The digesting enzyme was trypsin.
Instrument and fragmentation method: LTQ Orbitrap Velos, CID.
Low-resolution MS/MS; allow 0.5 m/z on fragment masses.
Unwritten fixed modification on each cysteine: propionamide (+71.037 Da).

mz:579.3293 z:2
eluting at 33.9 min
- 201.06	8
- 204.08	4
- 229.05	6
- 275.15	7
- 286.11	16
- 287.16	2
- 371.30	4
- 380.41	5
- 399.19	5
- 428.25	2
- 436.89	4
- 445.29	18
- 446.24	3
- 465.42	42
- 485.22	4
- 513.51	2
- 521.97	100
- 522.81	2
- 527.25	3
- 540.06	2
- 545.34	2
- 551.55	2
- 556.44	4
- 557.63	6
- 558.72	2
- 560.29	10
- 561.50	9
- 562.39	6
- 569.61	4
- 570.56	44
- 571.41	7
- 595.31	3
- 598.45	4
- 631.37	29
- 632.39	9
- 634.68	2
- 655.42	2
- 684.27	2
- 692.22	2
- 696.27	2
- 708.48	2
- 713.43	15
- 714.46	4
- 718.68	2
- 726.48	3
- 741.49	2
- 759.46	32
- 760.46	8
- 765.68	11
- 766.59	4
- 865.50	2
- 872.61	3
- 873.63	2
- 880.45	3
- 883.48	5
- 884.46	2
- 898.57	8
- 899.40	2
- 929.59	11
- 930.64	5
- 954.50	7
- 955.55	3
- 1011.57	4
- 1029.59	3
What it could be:
1) DLGLKADGIAGK, 99%
PTMs: none
Calculated mass: 1156.6452 Da
Precursor error: -1.0 ppm
Intensity explained: 78%
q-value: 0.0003
Observed mass: 1156.644 Da
Stretches of unproven order: G8-I9
Fragment ions:
201.06,a2
204.08,y2
229.05,b2
275.15,y3
286.11,b3
399.19,b4
436.89,y9++
445.29,y5
446.24,y5 13C
465.42,y10++
521.97,y11++
527.25,b5
560.29,y6
570.56,p-H2O++
598.45,b6
631.37,y7
632.39,y7 13C
713.43,b7
714.46,b7 13C
759.46,y8
760.46,y8 13C
865.50,b9-H2O
872.61,y9
873.63,y9 13C
883.48,b9
884.46,b9 13C
929.59,y10
930.64,y10 13C
954.50,b10
955.55,b10 13C
1011.57,b11